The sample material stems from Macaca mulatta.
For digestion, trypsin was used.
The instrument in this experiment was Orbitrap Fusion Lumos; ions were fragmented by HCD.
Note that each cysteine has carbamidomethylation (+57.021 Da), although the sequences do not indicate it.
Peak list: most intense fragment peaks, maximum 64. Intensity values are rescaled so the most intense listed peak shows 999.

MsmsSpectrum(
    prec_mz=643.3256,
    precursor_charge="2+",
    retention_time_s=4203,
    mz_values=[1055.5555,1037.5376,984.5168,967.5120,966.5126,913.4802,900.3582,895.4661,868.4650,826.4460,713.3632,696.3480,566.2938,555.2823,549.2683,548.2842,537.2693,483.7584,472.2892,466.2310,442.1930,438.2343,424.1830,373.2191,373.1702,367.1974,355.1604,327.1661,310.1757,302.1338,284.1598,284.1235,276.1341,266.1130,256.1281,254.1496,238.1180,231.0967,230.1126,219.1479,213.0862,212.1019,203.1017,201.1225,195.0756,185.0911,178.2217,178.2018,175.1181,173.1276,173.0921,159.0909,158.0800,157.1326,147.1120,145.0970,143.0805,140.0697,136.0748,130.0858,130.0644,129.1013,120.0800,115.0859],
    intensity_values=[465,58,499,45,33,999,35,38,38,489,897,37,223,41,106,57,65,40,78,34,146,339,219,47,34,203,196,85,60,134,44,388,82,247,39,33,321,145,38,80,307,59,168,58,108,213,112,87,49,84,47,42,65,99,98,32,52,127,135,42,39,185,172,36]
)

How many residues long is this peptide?
Its length is 12 residues.

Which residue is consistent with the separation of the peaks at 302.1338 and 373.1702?
The gap amounts to 71.0364; the matching residue is alanine (A) at residue mass 71.0371.

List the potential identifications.
ETAASLFQAGYK (99%)

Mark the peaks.
- y1+, 147.1120
- y2+, 310.1757
- y3+, 367.1974
- y4+, 438.2343
- y5+, 566.2938
- y6+, 713.3632
- y7+, 826.4460
- y8+, 913.4802
- y9+, 984.5168
- y10+, 1055.5555
- b2+, 231.0967
- b3+, 302.1338
- b4+, 373.1702
- y1-H2O+, 129.1013
- y1-NH3+, 130.0858
- y5-NH3+, 549.2683
- y8-H2O+, 895.4661
- y9-H2O+, 966.5126
- y9-H2O++, 483.7584
- y10-H2O+, 1037.5376
- b2-H2O+, 213.0862
- b3-H2O+, 284.1235
- b4-H2O+, 355.1604
- b5-H2O+, 442.1930
- b6-H2O+, 555.2823
- a2+, 203.1017
- internal-AA-CO, 115.0859
- internal-AA, 143.0805
- internal-TA-CO, 145.0970
- internal-TA, 173.0921
- internal-SL-CO, 173.1276
- internal-SL, 201.1225
- internal-AAS-H2O, 212.1019
- internal-AAS, 230.1126
- internal-FQ, 276.1341
- imm(F), 120.0800
- imm(Y), 136.0748

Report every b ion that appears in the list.
b2, b3 and b4.

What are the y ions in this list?
y1, y2, y3, y4, y5, y6, y7, y8, y9 and y10.